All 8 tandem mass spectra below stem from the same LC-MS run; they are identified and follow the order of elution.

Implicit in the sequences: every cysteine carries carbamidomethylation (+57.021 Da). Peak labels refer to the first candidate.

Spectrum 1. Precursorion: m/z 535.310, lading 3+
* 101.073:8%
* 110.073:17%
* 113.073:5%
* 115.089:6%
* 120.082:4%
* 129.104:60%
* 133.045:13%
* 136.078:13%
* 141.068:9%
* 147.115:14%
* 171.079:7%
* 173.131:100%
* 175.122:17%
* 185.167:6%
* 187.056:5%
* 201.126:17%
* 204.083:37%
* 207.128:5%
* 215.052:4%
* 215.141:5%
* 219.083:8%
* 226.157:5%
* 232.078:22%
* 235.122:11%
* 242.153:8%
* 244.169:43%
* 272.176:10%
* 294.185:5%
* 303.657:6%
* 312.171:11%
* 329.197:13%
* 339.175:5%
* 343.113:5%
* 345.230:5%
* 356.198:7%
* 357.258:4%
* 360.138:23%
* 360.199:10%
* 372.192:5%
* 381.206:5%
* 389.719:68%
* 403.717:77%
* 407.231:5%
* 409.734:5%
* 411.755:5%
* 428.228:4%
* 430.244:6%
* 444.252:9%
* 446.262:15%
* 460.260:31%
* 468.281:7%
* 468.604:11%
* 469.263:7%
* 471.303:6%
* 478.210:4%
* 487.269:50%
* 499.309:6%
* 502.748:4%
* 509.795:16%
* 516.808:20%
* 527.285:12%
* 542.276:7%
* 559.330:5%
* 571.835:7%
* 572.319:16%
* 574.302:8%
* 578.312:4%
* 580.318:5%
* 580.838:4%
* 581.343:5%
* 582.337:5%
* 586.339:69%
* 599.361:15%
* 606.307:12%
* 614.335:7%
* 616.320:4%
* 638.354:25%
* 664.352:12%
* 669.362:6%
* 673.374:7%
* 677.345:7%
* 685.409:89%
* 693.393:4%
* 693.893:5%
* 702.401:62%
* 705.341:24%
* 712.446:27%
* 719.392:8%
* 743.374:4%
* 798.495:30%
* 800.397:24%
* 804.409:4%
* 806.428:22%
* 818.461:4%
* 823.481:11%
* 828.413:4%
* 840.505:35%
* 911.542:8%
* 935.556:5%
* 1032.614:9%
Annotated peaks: {"101.073": "imm Q", "110.073": "imm H", "173.131": "a2", "175.122": "y1", "201.126": "b2", "207.128": "int. PH-CO", "235.122": "int. PH", "312.171": "y3-NH3", "329.197": "y3", "372.192": "int. KDQ", "403.717": "b7²⁺", "430.244": "y4", "444.252": "b4", "460.260": "b8²⁺", "468.281": "y9²⁺", "468.604": "y13³⁺", "469.263": "y5-H2O", "478.210": "int. DQPH", "487.269": "y5", "509.795": "b9²⁺", "516.808": "y10²⁺", "559.330": "b10²⁺", "571.835": "y11-H2O²⁺", "572.319": "y11-NH3²⁺", "580.838": "y11²⁺", "581.343": "y11²⁺ 13C", "586.339": "y6", "669.362": "b6", "685.409": "y7", "693.393": "y13-H2O²⁺", "693.893": "y13-NH3²⁺", "702.401": "y13²⁺", "798.495": "y8", "806.428": "b7", "935.556": "y9", "1032.614": "y10"}
Best hit: SLKDQPHIVVGTPGR [0.99]
Backbone bonds with an ion: 11 of 14 | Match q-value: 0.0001 | From protein: DEAD-box ATP-dependent RNA helicase CshA (cshA, A0AAW9JPV5) | Taxon: Carnobacterium maltaromaticum | Observed mass: 1602.908 Da
Probable co-eluting peptide: CAQLQNLPK [z=2] - y1 147.115, b2 232.078, y2 244.169, b3 360.138, y5 599.361, y6 712.446, b7 828.413, y7 840.505, y8 911.542

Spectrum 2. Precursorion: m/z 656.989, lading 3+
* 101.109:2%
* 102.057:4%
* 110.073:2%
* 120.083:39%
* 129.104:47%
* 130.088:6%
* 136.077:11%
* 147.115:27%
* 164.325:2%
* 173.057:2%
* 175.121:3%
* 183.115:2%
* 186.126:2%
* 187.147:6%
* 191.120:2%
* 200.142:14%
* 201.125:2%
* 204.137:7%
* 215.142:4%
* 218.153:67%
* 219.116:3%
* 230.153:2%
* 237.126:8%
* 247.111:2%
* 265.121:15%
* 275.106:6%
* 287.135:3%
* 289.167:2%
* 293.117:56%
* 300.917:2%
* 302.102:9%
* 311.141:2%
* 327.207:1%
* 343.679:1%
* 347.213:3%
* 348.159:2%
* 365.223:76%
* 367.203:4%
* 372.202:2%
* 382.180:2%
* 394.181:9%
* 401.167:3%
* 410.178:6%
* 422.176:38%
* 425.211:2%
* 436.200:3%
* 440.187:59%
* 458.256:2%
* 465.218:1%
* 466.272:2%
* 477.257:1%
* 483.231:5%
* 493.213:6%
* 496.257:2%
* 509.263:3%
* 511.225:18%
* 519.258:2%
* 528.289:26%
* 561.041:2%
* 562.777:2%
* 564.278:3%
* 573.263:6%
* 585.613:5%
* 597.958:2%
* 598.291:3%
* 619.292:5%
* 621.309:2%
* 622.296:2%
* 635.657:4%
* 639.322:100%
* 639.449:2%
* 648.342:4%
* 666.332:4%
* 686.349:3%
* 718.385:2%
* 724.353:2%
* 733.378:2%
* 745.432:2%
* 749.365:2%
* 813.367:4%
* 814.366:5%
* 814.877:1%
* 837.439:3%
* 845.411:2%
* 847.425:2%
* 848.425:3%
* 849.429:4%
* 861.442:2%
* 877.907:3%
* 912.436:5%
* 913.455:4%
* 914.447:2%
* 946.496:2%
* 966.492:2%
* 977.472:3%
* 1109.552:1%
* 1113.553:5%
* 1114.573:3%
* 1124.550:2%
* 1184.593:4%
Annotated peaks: {"101.109": "imm K", "110.073": "imm H", "120.083": "imm F", "136.077": "imm Y", "175.121": "y1", "187.147": "a2", "215.142": "b2", "287.135": "y5²⁺", "289.167": "y3", "343.679": "y6²⁺", "372.202": "y4-CH4SO", "425.211": "y7²⁺", "436.200": "y4", "509.263": "y5-CH4SO", "562.777": "y10²⁺", "573.263": "y5", "585.613": "y16³⁺", "598.291": "y11²⁺", "619.292": "y17³⁺", "635.657": "prec-CH4SO³⁺", "686.349": "y6", "845.411": "b8", "877.907": "y16²⁺", "977.472": "y9", "1124.550": "y10"}
Best hit: LTKDDNSAFGAYLHM[+15.9949]GGR [0.90]
Backbone bonds with an ion: 11 of 17 | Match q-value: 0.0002 | From protein: Elongation factor Ts (tsf, A0AAW9JZS4) | Taxon: Carnobacterium maltaromaticum | Observed mass: 1967.945 Da
Probable co-eluting peptide: KAFEEIEVYGK [z=2] - y1 147.115, b2 200.142, y2 204.137, b3 347.213, y3 367.203, y4 466.272, b6 718.385, b7 847.425, b8 946.496, y8 966.492, y9 1113.553, y10 1184.593

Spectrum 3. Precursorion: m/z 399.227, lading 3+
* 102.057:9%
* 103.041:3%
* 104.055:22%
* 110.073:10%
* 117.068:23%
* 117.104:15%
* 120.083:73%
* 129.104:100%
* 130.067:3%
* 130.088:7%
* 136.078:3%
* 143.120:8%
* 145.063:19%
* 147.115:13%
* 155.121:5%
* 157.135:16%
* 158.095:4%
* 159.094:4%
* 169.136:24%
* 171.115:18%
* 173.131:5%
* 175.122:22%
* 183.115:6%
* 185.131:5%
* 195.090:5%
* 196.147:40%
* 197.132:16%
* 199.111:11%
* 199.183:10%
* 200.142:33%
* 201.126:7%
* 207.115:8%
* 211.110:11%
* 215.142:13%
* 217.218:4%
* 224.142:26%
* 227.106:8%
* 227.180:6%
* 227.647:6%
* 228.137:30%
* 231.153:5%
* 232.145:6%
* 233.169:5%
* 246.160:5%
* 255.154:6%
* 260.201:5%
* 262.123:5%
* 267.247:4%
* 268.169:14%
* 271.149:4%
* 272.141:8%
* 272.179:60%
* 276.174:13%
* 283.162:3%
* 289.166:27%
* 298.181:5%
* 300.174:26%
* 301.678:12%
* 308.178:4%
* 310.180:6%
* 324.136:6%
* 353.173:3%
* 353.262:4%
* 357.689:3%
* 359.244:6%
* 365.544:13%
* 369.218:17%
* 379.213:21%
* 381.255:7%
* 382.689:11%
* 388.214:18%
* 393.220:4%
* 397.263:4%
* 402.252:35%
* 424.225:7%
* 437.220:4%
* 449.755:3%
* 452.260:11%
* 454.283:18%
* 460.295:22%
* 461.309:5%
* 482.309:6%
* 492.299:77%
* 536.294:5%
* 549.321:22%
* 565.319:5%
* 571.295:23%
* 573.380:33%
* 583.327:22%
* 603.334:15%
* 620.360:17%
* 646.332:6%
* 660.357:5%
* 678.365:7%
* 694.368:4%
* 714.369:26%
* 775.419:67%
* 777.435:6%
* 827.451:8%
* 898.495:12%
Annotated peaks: {"102.057": "imm E", "104.055": "imm M", "110.073": "imm H", "129.104": "y1-H2O", "130.088": "y1-NH3", "147.115": "y1", "171.115": "a2", "199.111": "b2", "227.647": "y4²⁺", "260.201": "y2", "283.162": "y5-H2O²⁺", "298.181": "b3", "357.689": "y6²⁺", "365.544": "y10³⁺", "369.218": "b4", "393.220": "prec-H2O³⁺", "397.263": "y3", "449.755": "y8²⁺", "454.283": "y4", "482.309": "b5", "565.319": "y5-H2O", "583.327": "y5", "714.369": "y6", "827.451": "y7", "898.495": "y8"}
Best hit: TPVAIMEGHLK [0.99]
Backbone bonds with an ion: 10 of 10 | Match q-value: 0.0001 | Observed mass: 1194.659 Da
Probable co-eluting peptide: GSFKPEFLNR [z=3] - b2 145.063, y1 175.122, y2 289.166, y3 402.252, y4 549.321, b6 646.332, y5 678.365, y6 775.419

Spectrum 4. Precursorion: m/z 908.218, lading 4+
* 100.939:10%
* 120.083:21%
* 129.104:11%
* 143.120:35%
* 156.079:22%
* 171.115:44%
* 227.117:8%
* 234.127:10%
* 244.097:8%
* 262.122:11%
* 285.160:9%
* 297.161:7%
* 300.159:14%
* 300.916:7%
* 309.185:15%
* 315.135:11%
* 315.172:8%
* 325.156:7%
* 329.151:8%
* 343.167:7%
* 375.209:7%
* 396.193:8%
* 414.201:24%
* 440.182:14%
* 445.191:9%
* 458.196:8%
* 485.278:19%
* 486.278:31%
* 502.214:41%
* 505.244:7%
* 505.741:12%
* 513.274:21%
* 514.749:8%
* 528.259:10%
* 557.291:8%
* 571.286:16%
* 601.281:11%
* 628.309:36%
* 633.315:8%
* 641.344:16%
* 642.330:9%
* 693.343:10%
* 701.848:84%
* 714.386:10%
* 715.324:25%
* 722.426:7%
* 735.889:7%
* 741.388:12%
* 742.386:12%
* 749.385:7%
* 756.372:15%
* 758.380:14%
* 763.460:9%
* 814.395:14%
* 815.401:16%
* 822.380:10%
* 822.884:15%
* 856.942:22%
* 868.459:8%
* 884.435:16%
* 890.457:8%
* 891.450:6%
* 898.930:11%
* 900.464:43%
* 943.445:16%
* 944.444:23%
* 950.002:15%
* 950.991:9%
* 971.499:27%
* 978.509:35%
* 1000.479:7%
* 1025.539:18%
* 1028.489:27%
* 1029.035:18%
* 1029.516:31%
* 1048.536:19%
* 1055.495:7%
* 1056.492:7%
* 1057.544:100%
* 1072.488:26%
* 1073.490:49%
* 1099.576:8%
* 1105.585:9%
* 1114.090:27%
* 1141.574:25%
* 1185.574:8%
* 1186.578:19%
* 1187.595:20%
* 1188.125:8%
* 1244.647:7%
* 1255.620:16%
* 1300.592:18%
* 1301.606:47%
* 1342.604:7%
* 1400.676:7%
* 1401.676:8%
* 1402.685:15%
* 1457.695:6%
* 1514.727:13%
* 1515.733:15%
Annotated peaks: {"120.083": "imm F", "129.104": "y1-H2O", "143.120": "int. GI-CO", "171.115": "int. GI", "234.127": "int. NF-CO", "244.097": "int. DQ", "262.122": "int. NF", "285.160": "int. GIN", "315.172": "y3-NH3", "375.209": "int. INF", "486.278": "y5", "505.741": "b9-H2O²⁺", "514.749": "b9²⁺", "528.259": "b4", "571.286": "b10²⁺", "628.309": "b11²⁺", "633.315": "y6", "641.344": "b5", "693.343": "b12-NH3²⁺", "701.848": "b12²⁺", "749.385": "b13-H2O²⁺", "756.372": "b6", "758.380": "b13²⁺", "856.942": "y18²⁺", "868.459": "y19-CH4SO²⁺", "884.435": "b7", "891.450": "y19-H2O²⁺", "900.464": "y19²⁺", "950.002": "y20²⁺", "971.499": "y10", "978.509": "y21²⁺", "1025.539": "y23-CH4SO²⁺", "1028.489": "b9", "1029.035": "y22²⁺", "1048.536": "b31³⁺", "1057.544": "y23²⁺", "1105.585": "y24-NH3²⁺", "1114.090": "y24²⁺", "1141.574": "b10", "1244.647": "y26²⁺", "1255.620": "b11", "1402.685": "b12"}
Best hit: RNQELDQSGINFIGTGVSGGEEGALKGPAIM[+15.9949]PGGQK at M+1 [0.90]
Backbone bonds with an ion: 17 of 35 | Observed mass: 3628.843 Da (M+1 peak)

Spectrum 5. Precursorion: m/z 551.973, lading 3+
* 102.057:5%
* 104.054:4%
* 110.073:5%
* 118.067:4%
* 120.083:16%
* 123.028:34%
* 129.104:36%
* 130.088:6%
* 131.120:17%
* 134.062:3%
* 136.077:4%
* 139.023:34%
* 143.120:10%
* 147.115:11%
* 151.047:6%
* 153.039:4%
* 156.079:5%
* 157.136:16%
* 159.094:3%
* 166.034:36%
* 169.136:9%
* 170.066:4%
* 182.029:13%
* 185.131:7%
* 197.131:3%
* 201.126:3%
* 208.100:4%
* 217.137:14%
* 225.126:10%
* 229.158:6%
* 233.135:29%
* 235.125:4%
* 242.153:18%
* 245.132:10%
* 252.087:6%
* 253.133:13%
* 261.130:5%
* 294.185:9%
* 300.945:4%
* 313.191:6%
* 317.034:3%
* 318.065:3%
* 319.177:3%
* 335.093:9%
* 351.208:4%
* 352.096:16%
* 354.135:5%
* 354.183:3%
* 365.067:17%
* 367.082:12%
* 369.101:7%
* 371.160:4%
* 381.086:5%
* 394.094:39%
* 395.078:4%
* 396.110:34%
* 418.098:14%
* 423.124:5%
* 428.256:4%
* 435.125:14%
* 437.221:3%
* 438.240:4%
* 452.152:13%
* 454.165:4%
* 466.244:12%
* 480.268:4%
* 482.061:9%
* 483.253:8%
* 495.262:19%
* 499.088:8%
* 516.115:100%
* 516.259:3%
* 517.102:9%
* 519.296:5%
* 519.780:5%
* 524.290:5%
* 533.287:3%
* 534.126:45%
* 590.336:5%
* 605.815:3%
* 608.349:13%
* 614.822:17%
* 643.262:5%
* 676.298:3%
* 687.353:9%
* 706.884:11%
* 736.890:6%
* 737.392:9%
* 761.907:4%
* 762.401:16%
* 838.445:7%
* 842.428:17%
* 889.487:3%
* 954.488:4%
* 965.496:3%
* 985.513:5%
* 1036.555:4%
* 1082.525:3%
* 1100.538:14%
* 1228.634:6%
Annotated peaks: {"102.057": "imm E", "120.083": "imm F", "129.104": "y1-H2O", "130.088": "y1-NH3", "147.115": "y1", "225.126": "b2-NH3", "242.153": "b2", "294.185": "y2", "313.191": "b3", "351.208": "y3", "428.256": "int. AIKD", "438.240": "y4", "495.262": "y5", "590.336": "y6-H2O", "605.815": "y11-H2O²⁺", "608.349": "y6", "614.822": "y11²⁺", "706.884": "y13²⁺", "737.392": "y7", "761.907": "y14-H2O²⁺", "762.401": "y14-NH3²⁺", "838.445": "y8", "985.513": "y9", "1082.525": "y10-H2O", "1100.538": "y10", "1228.634": "y11"}
Best hit: LQAIKDFTELGSGFK [0.99]
Backbone bonds with an ion: 13 of 14 | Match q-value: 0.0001 | Observed mass: 1652.897 Da
Probable co-eluting peptide: ALADLHFGEIATVSGR [z=3] - b2 185.131, y3 319.177, y5 519.296, y9 889.487, y10 1036.555

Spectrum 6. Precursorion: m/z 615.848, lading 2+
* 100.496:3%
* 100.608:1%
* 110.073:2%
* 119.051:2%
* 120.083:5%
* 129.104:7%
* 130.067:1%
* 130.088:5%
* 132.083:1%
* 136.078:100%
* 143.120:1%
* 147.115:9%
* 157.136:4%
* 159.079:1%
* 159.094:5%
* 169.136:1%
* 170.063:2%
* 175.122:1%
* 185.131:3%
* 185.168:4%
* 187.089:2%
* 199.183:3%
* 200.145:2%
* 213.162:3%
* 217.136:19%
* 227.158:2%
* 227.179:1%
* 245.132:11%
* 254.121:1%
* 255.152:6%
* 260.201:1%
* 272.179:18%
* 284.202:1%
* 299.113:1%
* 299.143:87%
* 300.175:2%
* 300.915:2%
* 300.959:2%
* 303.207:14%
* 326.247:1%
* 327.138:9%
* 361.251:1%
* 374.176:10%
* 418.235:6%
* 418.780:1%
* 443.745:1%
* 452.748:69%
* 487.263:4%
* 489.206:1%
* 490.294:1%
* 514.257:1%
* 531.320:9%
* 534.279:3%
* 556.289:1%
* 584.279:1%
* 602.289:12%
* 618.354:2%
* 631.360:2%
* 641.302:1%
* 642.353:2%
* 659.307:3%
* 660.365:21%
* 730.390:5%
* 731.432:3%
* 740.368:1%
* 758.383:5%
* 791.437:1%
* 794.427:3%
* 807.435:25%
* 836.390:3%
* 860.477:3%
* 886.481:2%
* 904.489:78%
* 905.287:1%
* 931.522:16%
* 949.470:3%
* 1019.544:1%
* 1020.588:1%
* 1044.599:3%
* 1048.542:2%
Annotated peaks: {"129.104": "y1-H2O", "130.088": "y1-NH3", "147.115": "y1", "159.094": "imm W", "260.201": "y2", "272.179": "a2", "300.175": "b2", "361.251": "y3", "490.294": "y4", "618.354": "y5", "731.432": "y6", "860.477": "y7", "931.522": "y8", "1044.599": "y9"}
Best hit: WIAELQETLK [0.90]
Backbone bonds with an ion: 9 of 9 | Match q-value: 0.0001 | From protein: DegV family protein (RAK27_17805, A0AAW9K8J9) | Taxon: Carnobacterium maltaromaticum | Observed mass: 1229.681 Da

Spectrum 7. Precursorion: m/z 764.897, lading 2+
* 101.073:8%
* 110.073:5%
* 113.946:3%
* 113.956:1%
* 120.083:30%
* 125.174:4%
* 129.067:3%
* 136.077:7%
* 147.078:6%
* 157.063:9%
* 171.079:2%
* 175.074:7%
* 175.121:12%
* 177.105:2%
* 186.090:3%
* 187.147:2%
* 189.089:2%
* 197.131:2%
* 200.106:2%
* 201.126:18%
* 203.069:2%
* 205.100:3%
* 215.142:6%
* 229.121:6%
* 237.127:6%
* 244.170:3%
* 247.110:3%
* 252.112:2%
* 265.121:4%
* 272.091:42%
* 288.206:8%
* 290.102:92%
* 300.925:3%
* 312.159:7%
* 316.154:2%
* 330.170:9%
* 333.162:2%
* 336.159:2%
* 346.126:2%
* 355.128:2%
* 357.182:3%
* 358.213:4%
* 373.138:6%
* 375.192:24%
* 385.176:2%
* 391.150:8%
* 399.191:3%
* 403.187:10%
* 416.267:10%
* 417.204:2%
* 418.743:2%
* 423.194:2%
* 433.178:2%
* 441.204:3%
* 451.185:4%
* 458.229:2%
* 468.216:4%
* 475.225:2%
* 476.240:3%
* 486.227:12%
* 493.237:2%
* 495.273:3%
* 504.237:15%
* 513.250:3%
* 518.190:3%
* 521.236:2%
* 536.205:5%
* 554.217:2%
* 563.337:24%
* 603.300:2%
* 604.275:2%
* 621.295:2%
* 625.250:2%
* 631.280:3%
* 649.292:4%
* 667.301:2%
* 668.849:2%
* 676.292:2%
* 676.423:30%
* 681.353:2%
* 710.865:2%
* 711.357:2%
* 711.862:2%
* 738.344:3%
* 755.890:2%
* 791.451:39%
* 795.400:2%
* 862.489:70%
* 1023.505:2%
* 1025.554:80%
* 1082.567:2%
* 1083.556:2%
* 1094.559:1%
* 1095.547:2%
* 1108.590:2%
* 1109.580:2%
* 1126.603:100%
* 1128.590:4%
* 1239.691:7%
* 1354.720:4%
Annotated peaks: {"101.073": "imm Q", "120.083": "imm F", "136.077": "imm Y", "147.078": "a2", "157.063": "b2-H2O", "175.074": "b2", "175.121": "y1", "187.147": "int. IT-CO", "197.131": "int. IT-H2O", "201.126": "int. DI-CO", "203.069": "int. SD", "215.142": "int. IT", "229.121": "int. DI", "237.127": "int. TY-CO", "247.110": "int. TY-H2O", "265.121": "int. TY", "272.091": "b3-H2O", "288.206": "y2", "290.102": "b3", "312.159": "int. DIT-H2O", "316.154": "int. SDI", "330.170": "int. DIT", "336.159": "int. TYA", "375.192": "a4", "385.176": "b4-H2O", "403.187": "b4", "416.267": "y3", "417.204": "int. SDIT", "451.185": "int. TYAD", "476.240": "a5", "486.227": "b5-H2O", "493.237": "int. DITY", "504.237": "b5", "563.337": "y4", "649.292": "b6-H2O", "667.301": "b6", "676.423": "y5", "738.344": "b7", "755.890": "prec-H2O²⁺", "791.451": "y6", "862.489": "y7", "1025.554": "y8", "1108.590": "y9-H2O", "1109.580": "y9-NH3", "1126.603": "y9", "1239.691": "y10", "1354.720": "y11"}
Best hit: SSDITYADIFQLR [0.99]
Backbone bonds with an ion: 11 of 12 | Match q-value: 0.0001 | From protein: Antibiotic biosynthesis monooxygenase (RAK27_07345, A0AAW9K525) | Taxon: Carnobacterium maltaromaticum | Observed mass: 1527.779 Da
Probable co-eluting peptide: FGQTDLYYMHLFDPTQADLNWHNPK [z=4] - b2 205.100, y2 244.170, b3 333.162, y3 358.213, y4 495.273, y5 681.353, y6 795.400, y9 1094.559

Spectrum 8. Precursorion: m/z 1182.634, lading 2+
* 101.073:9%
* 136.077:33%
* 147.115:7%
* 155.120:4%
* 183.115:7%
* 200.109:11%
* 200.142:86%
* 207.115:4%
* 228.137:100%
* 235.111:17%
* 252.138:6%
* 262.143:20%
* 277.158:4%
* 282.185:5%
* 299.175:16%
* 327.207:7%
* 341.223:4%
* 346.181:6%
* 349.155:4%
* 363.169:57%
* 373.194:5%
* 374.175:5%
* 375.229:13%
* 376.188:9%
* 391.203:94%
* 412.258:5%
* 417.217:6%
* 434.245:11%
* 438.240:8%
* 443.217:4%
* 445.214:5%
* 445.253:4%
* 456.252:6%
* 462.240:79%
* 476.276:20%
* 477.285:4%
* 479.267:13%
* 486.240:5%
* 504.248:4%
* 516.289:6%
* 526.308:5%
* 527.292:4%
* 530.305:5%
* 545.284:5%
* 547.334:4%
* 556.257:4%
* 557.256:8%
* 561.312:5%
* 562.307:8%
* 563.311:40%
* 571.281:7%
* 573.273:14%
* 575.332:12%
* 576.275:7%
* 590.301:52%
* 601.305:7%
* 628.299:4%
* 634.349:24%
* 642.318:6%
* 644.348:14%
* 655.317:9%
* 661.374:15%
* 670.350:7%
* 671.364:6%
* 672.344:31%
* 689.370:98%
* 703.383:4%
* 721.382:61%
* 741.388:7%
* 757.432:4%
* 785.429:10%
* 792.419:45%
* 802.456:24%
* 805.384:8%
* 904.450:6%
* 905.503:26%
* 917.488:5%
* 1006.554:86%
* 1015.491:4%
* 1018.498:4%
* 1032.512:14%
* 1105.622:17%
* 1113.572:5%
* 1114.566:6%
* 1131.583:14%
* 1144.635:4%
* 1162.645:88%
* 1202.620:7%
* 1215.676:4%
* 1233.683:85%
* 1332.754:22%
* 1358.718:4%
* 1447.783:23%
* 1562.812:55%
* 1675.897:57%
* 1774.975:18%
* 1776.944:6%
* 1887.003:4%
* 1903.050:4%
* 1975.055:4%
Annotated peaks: {"101.073": "imm Q", "136.077": "imm Y", "147.115": "y1", "200.142": "a2", "207.115": "int. YA-CO", "228.137": "b2", "235.111": "int. YA", "262.143": "y2", "277.158": "int. IY", "299.175": "int. AQV", "327.207": "int. VAGV", "341.223": "int. QVI", "363.169": "int. YAQ", "373.194": "b3-H2O", "374.175": "b3-NH3", "375.229": "y3", "391.203": "b3", "412.258": "int. AQVI", "434.245": "a4", "443.217": "int. VIDD", "445.214": "b4-NH3", "456.252": "int. QVID", "462.240": "b4", "476.276": "y4", "562.307": "a5", "563.311": "y5", "573.273": "b5-NH3", "590.301": "b5", "634.349": "y6", "661.374": "a6", "671.364": "b6-H2O", "672.344": "b6-NH3", "689.370": "b6", "721.382": "y7", "785.429": "b7-NH3", "792.419": "y8", "802.456": "b7", "905.503": "y9", "917.488": "b8", "1006.554": "y10", "1015.491": "b9-NH3", "1032.512": "b9", "1105.622": "y11", "1113.572": "b10-H2O", "1114.566": "b10-NH3", "1131.583": "b10", "1144.635": "y12-H2O", "1162.645": "y12", "1202.620": "b11", "1215.676": "y13-H2O", "1233.683": "y13", "1332.754": "y14", "1358.718": "b13", "1447.783": "y15", "1562.812": "y16", "1675.897": "y17", "1774.975": "y18"}
Best hit: NIYAQVIDDVAGVTLASASTLDK [0.99]
Backbone bonds with an ion: 21 of 22 | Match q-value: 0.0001 | From protein: Large ribosomal subunit protein uL18 (rplR, A0AAW9JVY7) | Taxon: Carnobacterium maltaromaticum | Observed mass: 2363.253 Da

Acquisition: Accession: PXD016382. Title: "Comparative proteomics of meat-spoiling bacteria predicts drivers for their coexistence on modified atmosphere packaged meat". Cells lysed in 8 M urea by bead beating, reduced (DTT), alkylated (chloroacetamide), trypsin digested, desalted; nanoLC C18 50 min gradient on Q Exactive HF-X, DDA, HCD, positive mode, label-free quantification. Experimental condition: material: bacterial cells; medium: meat simulation medium; time: exponential growth phase. Digestion was done with trypsin. Instrument: Q Exactive HF-X (fragmentation by HCD).